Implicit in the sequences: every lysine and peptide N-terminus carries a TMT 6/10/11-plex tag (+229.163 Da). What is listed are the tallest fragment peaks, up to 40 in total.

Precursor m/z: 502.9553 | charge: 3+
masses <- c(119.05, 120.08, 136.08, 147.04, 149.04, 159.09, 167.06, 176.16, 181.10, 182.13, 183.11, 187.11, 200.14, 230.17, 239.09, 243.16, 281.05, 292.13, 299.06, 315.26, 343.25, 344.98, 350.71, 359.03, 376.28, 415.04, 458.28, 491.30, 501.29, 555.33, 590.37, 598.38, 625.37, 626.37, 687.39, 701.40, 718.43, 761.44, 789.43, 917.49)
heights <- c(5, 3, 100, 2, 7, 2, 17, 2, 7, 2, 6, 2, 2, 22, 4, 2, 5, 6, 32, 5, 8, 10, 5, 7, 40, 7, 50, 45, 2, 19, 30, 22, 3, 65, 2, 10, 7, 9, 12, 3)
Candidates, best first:
#1 LDPAYQVDK 0.99
PTMs: only the fixed ones
Molecular formula: C63[13C]8H113N13[15N]2O20
Measured neutral mass: 1505.844 Da
Order not shown by the fragments: none
Ion assignments: immonium Y at 136.08 | intact tag at 230.17 | internal YQ at 292.13 | a1 at 315.26 | b1 at 343.25 | y4-H2O^2+ at 350.71 | y1 at 376.28 | b2 at 458.28 | y2 at 491.30 | b3 at 555.33 | y3 at 590.37 | a4 at 598.38 | b4 at 626.37 | y4-NH3 at 701.40 | y4 at 718.43 | a5 at 761.44 | b5 at 789.43 | b6 at 917.49

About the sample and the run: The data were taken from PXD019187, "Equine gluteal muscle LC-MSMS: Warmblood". Species: Equus caballus. Sample conditions: strain: Warmblood; material: gluteus medius muscle; mixed groups: myofibrillar myopathy and control horses in one TMT10 set; extract: RIPA buffer protein extract, tryptic peptides. Proteolysis: trypsin. Recorded on Q Exactive HF.